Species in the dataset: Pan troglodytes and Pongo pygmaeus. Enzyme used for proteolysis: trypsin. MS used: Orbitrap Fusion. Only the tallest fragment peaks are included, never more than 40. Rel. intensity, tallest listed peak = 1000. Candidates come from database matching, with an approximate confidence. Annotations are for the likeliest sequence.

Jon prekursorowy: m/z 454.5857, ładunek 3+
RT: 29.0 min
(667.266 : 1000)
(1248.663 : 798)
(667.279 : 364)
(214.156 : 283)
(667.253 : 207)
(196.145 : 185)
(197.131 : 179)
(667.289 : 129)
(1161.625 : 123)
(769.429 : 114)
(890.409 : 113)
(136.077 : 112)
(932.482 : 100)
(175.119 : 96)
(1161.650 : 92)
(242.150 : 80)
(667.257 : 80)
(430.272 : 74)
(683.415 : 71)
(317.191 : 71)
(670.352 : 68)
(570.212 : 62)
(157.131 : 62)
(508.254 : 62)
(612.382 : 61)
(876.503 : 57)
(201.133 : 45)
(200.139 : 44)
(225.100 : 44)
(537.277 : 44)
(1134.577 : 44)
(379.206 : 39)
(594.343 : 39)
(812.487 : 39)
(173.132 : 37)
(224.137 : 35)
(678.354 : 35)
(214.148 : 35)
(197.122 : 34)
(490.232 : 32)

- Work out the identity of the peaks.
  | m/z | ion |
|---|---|
| 136.077 | imm. Y |
| 173.132 | a2 |
| 175.119 | y1 |
| 317.191 | y3 |
| 430.272 | y4 |
| 670.352 | b6 |
| 769.429 | b7 |
| 876.503 | y8 |
| 932.482 | b8 |
| 1161.650 | y10 |
| 1248.663 | y11 |

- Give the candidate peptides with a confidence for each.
  ISERPSVYLAAR (90%)

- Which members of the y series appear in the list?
  y1, y3, y4, y8, y10 and y11.